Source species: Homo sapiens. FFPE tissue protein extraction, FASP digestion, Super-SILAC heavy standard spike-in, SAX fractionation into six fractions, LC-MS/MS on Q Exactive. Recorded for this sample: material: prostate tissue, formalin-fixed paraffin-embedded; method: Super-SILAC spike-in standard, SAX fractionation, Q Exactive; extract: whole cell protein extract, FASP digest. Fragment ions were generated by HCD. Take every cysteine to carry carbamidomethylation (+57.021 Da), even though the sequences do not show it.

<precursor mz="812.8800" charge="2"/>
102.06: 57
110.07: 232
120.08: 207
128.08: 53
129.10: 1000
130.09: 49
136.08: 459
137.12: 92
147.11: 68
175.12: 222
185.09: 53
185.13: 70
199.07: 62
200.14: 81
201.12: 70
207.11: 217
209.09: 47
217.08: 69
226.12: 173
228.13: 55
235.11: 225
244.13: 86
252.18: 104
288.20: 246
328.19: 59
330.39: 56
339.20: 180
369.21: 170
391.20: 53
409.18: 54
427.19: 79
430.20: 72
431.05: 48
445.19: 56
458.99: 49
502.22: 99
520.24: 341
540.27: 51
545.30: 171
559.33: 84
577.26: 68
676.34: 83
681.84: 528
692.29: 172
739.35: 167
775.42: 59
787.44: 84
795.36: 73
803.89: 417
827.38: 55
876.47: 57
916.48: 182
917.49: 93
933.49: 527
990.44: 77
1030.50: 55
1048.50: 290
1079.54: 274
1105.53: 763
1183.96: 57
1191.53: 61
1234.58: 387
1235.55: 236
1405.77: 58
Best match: FDKEGN[Deamidated]GTVMGAEIR
Estimated confidence: 0.65
Close rivals: FDKEGN[Deamidated]GTVMGAELR, 0.25
The sequence fits with Ile and with Leu.
Identified fragments for the first candidate: y11 = 1105.53, y13++ = 681.84, y9 = 933.49, parent-H2O++ = 803.89, y12 = 1234.58, b4 = 520.24, y10 = 1048.50, y2 = 288.20, a2 = 235.11, y1 = 175.12, immonium F = 120.08, b6 = 692.29, y5 = 545.30, y14++ = 739.35, b4-H2O = 502.22, internal-DK = 244.13, y6 = 676.34, internal-TV = 201.12, b5 = 577.26, y7 = 775.42, immonium E = 102.06, y8 = 876.47, y10-H2O = 1030.50, b3 = 391.20